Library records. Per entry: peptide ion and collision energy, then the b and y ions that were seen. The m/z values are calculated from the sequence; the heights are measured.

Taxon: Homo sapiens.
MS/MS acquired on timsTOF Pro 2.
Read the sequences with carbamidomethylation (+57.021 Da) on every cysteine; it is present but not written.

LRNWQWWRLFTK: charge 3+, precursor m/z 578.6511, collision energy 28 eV
270.192 (46) [b2] 285.661 (83) [b4 2+] 349.690 (68) [b5 2+] 384.235 (56) [b3] 395.229 (35) [y3] 508.313 (58) [y4]
518.790 (46) [y7 2+] 570.315 (49) [b4] 613.820 (100) [b8 2+] 664.414 (25) [y5] 670.362 (51) [b9 2+] 698.373 (32) [b5]
743.896 (94) [b10 2+] 794.420 (83) [b11 2+] 850.493 (27) [y6] 884.453 (59) [b6] 1036.573 (70) [y7] 1070.532 (37) [b7]

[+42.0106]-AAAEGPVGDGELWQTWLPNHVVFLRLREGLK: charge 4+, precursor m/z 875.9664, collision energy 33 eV
185.092 (50) [b2] 256.129 (65) [b3] 385.172 (74) [b4] 442.193 (77) [b5] 446.261 (32) [y4] 539.246 (49) [b6]
615.888 (100) [y10 2+] 638.314 (62) [b7] 665.422 (32) [y11 2+] 839.499 (48) [y14 2+] 896.041 (81) [y15 2+] 1103.634 (44) [y18 2+]
1109.511 (42) [b12] 1432.272 (63) [y24 2+]

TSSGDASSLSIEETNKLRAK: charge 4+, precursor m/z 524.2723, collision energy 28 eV
244.171 (51) [y4 2+] 333.140 (45) [b4] 415.764 (61) [y7 2+] 448.167 (40) [b5] 487.335 (67) [y4] 519.205 (36) [b6]
544.807 (100) [y9 2+] 601.349 (66) [y10 2+] 606.237 (43) [b7] 615.430 (63) [y5] 644.865 (65) [y11 2+] 693.269 (52) [b8]
701.407 (64) [y12 2+] 729.473 (22) [y6] 744.923 (33) [y13 2+] 788.439 (68) [y14 2+] 806.353 (39) [b9] 823.957 (40) [y15 2+]
830.521 (40) [y7] 909.981 (67) [y17 2+] 959.563 (35) [y8] 1088.606 (35) [y9] 1288.722 (38) [y11]

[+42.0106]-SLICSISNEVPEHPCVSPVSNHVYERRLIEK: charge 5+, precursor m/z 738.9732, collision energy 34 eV
243.134 (54) [b2] 356.218 (74) [b3] 472.288 (30) [y7 2+] 516.249 (6) [b4] 603.281 (30) [b5] 772.421 (35) [y12 2+]
803.397 (100) [b7] 814.526 (41) [y6] 821.955 (59) [y13 2+] 870.481 (28) [y14 2+] 913.997 (56) [y15 2+] 917.440 (65) [b8]
1024.974 (70) [b18 2+] 1046.482 (41) [b9] 1092.073 (65) [y18 2+] 1273.650 (98) [y21 2+] 1323.184 (44) [y22 2+] 1371.646 (22) [b12]

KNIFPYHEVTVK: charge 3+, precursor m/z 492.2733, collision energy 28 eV
246.181 (27) [y2] 347.229 (23) [y3] 356.229 (21) [b3] 356.703 (14) [y6 2+] 438.235 (8) [y7 2+] 446.297 (43) [y4]
450.740 (37) [b7 2+] 486.761 (24) [y8 2+] 503.298 (27) [b4] 515.261 (15) [b8 2+] 560.295 (100) [y9 2+] 564.795 (50) [b9 2+]
575.340 (50) [y5] 600.350 (16) [b5] 615.319 (48) [b10 2+] 664.854 (28) [b11 2+] 673.859 (47) [y11 2+] 712.399 (27) [y6]
763.414 (36) [b6] 875.462 (20) [y7] 900.473 (7) [b7] 972.515 (51) [y8] 1119.583 (14) [y9] 1229.631 (8) [b10]

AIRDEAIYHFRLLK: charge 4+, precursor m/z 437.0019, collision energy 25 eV
341.230 (41) [b3] 407.258 (64) [y6 2+] 456.257 (31) [b4] 488.790 (100) [y7 2+] 529.382 (21) [y4] 580.851 (62) [y9 2+]
585.299 (31) [b5] 656.336 (22) [b6] 676.450 (39) [y5] 702.885 (27) [y11 2+] 769.420 (24) [b7] 813.509 (10) [y6]
976.573 (17) [y7]

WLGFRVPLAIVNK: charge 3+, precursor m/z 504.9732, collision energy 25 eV
261.156 (12) [y2] 300.171 (12) [b2] 357.192 (19) [b3] 360.224 (8) [y3] 380.219 (13) [b6 2+] 428.745 (20) [b7 2+]
473.308 (8) [y4] 505.329 (12) [y9 2+] 544.345 (9) [y5] 577.348 (20) [b10 2+] 578.864 (12) [y10 2+] 607.374 (100) [y11 2+]
657.429 (9) [y6] 663.916 (63) [y12 2+] 754.482 (6) [y7] 759.430 (12) [b6] 853.551 (3) [y8] 969.567 (5) [b8]
1153.688 (8) [b10]

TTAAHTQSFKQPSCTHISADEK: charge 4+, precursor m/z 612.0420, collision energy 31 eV
274.140 (85) [b3] 400.201 (77) [y7 2+] 462.219 (87) [y4] 583.283 (23) [b6] 601.302 (100) [b11 2+] 622.782 (80) [y11 2+]
662.336 (81) [y6] 693.344 (68) [b13 2+] 711.342 (77) [b7] 750.859 (93) [y13 2+] 799.394 (69) [y7] 823.883 (37) [b15 2+]
900.442 (66) [y8] 945.442 (59) [b9] 948.955 (46) [b17 2+] 1073.537 (26) [b10]

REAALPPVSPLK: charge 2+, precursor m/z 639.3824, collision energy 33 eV
260.197 (89) [y2] 286.151 (62) [b2] 357.250 (79) [y3] 428.225 (60) [b4] 444.282 (25) [y4] 541.309 (53) [b5]
638.362 (63) [b6] 640.403 (35) [y6] 735.415 (49) [b7] 737.456 (72) [y7] 834.483 (72) [b8] 921.515 (100) [b9]
992.614 (43) [y10] 1131.652 (74) [b11]

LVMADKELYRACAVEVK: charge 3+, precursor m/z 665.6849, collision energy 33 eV
246.181 (41) [y2] 344.200 (45) [b3] 388.702 (52) [y7 2+] 415.237 (33) [b4] 669.348 (31) [y11 2+] 705.360 (48) [y6]
761.381 (54) [b13 2+] 776.397 (37) [y7] 787.402 (38) [b7] 790.909 (64) [y13 2+] 810.915 (44) [b14 2+] 826.427 (57) [y14 2+]
875.437 (100) [b15 2+] 891.948 (71) [y15 2+] 900.486 (5) [b8] 924.971 (42) [b16 2+] 932.498 (47) [y8] 941.482 (58) [y16 2+]
1095.562 (29) [y9]